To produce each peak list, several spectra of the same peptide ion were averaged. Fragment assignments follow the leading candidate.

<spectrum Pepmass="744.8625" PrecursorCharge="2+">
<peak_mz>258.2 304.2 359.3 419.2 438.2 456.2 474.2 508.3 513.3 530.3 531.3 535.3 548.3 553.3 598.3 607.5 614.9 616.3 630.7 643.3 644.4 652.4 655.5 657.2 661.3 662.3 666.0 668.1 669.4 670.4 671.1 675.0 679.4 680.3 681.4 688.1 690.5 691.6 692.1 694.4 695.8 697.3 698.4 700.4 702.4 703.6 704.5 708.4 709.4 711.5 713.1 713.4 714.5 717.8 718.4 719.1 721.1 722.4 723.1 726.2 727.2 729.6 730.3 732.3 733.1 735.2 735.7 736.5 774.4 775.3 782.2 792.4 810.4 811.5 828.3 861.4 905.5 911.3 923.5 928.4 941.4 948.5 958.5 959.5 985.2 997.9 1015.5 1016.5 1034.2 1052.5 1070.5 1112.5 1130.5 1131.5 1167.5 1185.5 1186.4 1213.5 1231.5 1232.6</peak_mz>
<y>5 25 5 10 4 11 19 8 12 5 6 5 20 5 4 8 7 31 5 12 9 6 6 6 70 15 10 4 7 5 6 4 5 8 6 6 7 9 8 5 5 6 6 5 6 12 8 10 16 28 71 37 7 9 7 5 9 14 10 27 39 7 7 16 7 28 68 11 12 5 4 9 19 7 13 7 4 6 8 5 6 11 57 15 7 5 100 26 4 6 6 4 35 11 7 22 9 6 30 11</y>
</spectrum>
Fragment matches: [(304.2, "y2"), (419.2, "y3"), (548.3, "y4"), (661.3, "y5"), (774.4, "y6"), (861.4, "y7"), (958.5, "y8"), (1015.5, "y9"), (508.3, "y9(2+)"), (1130.5, "y10"), (1231.5, "y11"), (616.3, "y11(2+)"), (666.0, "y12(2+)"), (694.4, "y13(2+)"), (258.2, "b3"), (359.3, "b4"), (474.2, "b5"), (531.3, "b6"), (828.3, "b9"), (1070.5, "b11"), (1185.5, "b12"), (530.3, "y4-H2O"), (643.3, "y5-H2O"), (1112.5, "y10-H2O"), (1213.5, "y11-H2O"), (456.2, "b5-H2O"), (513.3, "b6-H2O"), (697.3, "b8-H2O"), (810.4, "b9-H2O"), (923.5, "b10-H2O"), (1052.5, "b11-H2O"), (1167.5, "b12-H2O"), (735.7, "prec-H2O(2+)"), (662.3, "y5+i"), (775.3, "y6+i"), (811.5, "b9-H2O+i"), (959.5, "y8+i"), (1016.5, "y9+i"), (1131.5, "y10+i"), (1186.4, "b12+i"), (1232.6, "y11+i")]
First choice: TGVTDGPSILEDER, 99%
Mods: none | Chemical formula: C61H101N17O26 | Monoisotopic mass: 1487.7104 Da | Share of listed intensity explained: 55% | Bonds covered: 12 of 13 | Protein: Ribosome biogenesis protein enp2 homolog (enp2, O74879)

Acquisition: The biological material was derived from Schizosaccharomyces pombe. Frag. method: CID. The fragment scans are low resolution (about ±0.5 m/z).